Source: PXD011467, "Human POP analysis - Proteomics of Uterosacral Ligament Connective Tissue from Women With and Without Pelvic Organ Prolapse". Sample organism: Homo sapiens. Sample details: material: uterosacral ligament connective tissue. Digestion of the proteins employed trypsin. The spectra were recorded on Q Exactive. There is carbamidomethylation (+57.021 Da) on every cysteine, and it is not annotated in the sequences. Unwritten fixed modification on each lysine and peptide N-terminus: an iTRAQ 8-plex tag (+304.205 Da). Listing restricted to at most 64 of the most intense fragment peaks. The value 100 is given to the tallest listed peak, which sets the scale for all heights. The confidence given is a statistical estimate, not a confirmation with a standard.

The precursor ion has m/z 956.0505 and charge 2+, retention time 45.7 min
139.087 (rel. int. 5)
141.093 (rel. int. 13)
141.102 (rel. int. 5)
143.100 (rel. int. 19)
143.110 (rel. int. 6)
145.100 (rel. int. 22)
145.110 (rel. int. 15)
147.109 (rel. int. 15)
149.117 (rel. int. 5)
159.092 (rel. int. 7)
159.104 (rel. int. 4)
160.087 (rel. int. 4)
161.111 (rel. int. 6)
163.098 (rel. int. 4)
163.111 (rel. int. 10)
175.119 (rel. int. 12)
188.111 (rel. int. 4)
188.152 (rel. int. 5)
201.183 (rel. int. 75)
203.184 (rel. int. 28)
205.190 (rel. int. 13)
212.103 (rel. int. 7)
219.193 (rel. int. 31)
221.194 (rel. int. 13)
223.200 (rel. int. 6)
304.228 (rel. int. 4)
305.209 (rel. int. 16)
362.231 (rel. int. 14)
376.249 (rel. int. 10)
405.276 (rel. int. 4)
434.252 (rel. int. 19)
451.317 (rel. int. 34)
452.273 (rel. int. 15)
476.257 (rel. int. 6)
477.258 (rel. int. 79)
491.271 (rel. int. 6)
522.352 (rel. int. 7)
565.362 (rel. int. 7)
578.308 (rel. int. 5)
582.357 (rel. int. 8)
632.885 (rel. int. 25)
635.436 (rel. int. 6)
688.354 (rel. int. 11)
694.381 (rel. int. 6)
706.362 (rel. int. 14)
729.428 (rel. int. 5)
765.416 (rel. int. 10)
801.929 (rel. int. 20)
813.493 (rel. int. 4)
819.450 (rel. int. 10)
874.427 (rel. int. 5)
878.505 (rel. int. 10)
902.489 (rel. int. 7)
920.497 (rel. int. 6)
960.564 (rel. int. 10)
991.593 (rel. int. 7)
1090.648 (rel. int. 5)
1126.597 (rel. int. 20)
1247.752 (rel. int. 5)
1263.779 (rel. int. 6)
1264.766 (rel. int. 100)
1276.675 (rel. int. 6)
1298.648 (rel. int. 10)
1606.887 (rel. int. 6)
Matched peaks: tag ion 305.209 | b1 434.252 | y1 451.317 | b2 491.271 | y2 522.352 | b3 578.308 | y3 635.436 | b4-H2O 688.354 | b4 706.362 | b5 819.450 | y5 878.505 | b6-H2O 902.489 | b6 920.497 | y6 991.593 | b9 1276.675
Ranked matches:
#1 EGSQLTLQDLAK (99%)
Modifications: only the fixed ones | Chemical formula: C69[13C]14H143N21[15N]2O27 | Precursor mass error: -3.6 ppm | From protein: Glutathione hydrolase 5 proenzyme (GGT5, P36269) | Observed mass: 1910.086 Da | Order not fixed by the main ion series: Q8-D9